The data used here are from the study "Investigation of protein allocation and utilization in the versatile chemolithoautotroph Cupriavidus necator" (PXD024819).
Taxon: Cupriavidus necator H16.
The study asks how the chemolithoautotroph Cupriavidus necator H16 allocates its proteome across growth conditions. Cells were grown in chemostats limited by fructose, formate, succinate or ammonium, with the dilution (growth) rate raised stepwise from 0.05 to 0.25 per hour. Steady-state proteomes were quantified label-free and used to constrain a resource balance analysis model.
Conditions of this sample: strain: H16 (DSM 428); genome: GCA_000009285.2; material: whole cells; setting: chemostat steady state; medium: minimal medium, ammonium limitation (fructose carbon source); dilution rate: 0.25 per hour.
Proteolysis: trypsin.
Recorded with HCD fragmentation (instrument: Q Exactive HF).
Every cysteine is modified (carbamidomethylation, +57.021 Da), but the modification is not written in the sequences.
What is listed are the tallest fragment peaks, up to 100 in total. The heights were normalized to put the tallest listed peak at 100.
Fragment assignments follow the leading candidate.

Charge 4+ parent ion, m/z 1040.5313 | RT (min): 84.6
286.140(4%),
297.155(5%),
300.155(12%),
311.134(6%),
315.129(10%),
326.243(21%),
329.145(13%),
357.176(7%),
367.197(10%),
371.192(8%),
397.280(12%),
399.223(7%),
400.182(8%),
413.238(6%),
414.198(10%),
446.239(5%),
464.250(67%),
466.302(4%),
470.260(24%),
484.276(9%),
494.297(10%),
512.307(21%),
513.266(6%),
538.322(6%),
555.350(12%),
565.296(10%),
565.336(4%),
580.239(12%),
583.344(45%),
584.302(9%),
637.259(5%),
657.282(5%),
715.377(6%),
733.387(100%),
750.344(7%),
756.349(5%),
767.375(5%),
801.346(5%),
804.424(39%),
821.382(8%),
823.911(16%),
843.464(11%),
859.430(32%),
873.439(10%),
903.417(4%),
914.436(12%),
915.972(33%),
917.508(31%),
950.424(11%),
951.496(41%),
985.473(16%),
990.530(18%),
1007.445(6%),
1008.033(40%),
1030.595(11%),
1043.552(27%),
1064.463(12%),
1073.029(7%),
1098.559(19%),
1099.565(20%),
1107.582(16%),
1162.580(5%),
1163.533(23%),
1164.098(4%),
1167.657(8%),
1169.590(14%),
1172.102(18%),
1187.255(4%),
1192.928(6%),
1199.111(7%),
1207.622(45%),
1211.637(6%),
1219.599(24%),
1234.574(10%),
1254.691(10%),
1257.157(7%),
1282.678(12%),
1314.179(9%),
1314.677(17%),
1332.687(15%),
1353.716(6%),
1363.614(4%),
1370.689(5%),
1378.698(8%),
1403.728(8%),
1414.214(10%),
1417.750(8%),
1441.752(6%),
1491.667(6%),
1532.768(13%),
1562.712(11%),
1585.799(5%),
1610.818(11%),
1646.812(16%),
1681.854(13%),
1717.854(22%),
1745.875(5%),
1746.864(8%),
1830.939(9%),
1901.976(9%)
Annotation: 367.197 -> y(3) | 464.250 -> y(4) | 565.296 -> y(5) | 733.387 -> y(7) | 804.424 -> y(8) | 917.508 -> y(9) | 1030.595 -> y(10) | 1167.657 -> y(11) | 1254.691 -> y(12) | 1417.750 -> y(13) | 823.911 -> y(15)++ | 1717.854 -> y(16) | 859.430 -> y(16)++ | 1830.939 -> y(17) | 915.972 -> y(17)++ | 1901.976 -> y(18) | 951.496 -> y(18)++ | 1008.033 -> y(19)++ | 1043.552 -> y(20)++ | 1107.582 -> y(21)++ | 1172.102 -> y(22)++ | 1207.622 -> y(23)++ | 1257.157 -> y(24)++ | 1314.179 -> y(25)++ | 1378.698 -> y(26)++ | 1414.214 -> y(27)++ | 1192.928 -> y(34)+++ | 326.243 -> b(3) | 397.280 -> b(4) | 512.307 -> b(5) | 583.344 -> b(6) | 843.464 -> b(8) | 990.530 -> b(9) | 1162.580 -> b(11) | 1219.599 -> b(12) | 1332.687 -> b(13) | 1403.728 -> b(14) | 1532.768 -> b(15) | 1646.812 -> b(16) | 1745.875 -> b(17) | 446.239 -> y(4)-H2O | 715.377 -> y(7)-H2O | 1199.111 -> y(23)-NH3++ | 494.297 -> b(5)-H2O | 565.336 -> b(6)-H2O | 1314.677 -> b(13)-H2O | 555.350 -> a(6) | 286.140 -> internal DGL | 300.155 -> internal LAD | 311.134 -> internal AEQ-H2O | 315.129 -> internal AEN | 329.145 -> internal AEQ | 357.176 -> internal DGLA | 371.192 -> internal LADA | 400.182 -> internal AEQA | 413.238 -> internal LLAD | 414.198 -> internal AENV | 580.239 -> internal PYFGD | 637.259 -> internal PYFGDG | 1746.864 -> b(17) 13C
Potential peptides:
- VLLADAPYFGDGLAENVAEQALAIANDYSHILAPATPYGK: confident, 99%
Mods: none; Chemical formula: C190H288N46O59; Precursor error: +0.3 ppm; Bond coverage: 31 of 39; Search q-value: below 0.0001; Source protein: Electron transfer flavoprotein subunit alpha (fixB, Q0KDF9); Species: Cupriavidus necator; Precursor neutral mass: 4158.096 Da; Residues the ladder does not order: V1-L3, P7-Y8, G10-D11, N26-D27, P34-A35, Y38-K40